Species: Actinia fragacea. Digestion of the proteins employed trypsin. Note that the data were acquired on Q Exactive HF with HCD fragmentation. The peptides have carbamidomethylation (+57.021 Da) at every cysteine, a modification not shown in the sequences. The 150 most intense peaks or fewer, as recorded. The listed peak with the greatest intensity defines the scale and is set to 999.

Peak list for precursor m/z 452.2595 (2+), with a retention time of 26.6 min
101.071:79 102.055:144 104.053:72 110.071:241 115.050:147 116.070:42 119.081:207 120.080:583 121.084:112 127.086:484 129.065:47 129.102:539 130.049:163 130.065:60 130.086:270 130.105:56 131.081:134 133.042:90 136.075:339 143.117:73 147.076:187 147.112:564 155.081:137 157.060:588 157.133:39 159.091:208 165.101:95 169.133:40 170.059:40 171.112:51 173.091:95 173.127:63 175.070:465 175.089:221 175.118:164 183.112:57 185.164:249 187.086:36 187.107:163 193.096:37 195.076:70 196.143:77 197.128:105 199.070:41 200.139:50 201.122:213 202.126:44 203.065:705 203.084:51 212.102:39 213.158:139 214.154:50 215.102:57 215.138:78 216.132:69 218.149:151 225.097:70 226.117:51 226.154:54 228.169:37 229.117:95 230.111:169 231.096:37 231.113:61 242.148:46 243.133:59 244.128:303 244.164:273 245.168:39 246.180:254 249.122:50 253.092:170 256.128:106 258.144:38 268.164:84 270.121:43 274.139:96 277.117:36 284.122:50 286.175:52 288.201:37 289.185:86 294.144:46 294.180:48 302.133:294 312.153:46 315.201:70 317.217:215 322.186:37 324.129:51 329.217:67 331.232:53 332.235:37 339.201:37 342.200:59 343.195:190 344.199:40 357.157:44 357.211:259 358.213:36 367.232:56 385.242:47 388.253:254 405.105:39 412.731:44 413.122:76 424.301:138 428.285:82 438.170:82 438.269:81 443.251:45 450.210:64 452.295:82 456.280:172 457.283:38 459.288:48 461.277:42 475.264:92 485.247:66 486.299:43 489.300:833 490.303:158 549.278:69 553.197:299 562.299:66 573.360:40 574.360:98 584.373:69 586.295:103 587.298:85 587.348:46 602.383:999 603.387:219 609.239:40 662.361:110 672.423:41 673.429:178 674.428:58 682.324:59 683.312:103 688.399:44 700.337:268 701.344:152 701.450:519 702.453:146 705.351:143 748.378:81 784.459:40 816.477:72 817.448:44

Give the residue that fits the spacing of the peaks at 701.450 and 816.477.
Gap of 115.027 observed, consistent with residue mass 115.027 for aspartate (D).

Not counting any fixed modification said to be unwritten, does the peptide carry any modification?
The answer is no.

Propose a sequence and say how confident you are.
SDVLTAAVK (confidence 0.99)

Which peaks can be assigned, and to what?
129.10 is y1-H2O | 130.09 is y1-NH3 | 147.11 is y1 | 175.07 is a2 | 203.07 is b2 | 226.12 is internal TAA-H2O | 228.17 is y2-H2O | 242.15 is internal AAV | 244.13 is internal TAA | 246.18 is y2 | 268.16 is internal LTA-H2O | 274.14 is a3 | 284.12 is b3-H2O | 286.18 is internal LTA | 302.13 is b3 | 317.22 is y3 | 343.20 is internal TAAV | 344.20 is internal TAAV isotope | 357.21 is internal LTAA | 358.21 is internal LTAA isotope | 385.24 is internal VLTA | 388.25 is y4 | 443.25 is precursor-H2O++ | 489.30 is y5 | 490.30 is y5 isotope | 584.37 is y6-H2O | 602.38 is y6 | 603.39 is y6 isotope | 701.45 is y7 | 702.45 is y7 isotope | 816.48 is y8